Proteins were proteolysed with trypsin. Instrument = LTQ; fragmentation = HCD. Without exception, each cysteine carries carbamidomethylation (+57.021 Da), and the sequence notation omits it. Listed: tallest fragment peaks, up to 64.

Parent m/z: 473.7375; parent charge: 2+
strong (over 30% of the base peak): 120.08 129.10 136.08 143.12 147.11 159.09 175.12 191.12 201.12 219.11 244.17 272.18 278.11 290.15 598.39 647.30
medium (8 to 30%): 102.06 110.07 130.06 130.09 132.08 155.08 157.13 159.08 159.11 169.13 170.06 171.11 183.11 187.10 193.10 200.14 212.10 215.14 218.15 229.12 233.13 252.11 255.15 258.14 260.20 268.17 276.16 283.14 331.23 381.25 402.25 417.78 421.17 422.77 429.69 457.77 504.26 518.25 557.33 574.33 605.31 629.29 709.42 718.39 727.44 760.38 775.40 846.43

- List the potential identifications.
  {"WLELDDR": "firm, 99%"}

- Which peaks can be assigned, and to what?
  immonium E at 102.06, immonium W at 159.09, y1 at 175.12, a2 at 272.18, y2 at 290.15, y4 at 518.25, y5-H2O at 629.29, y5 at 647.30, y6 at 760.38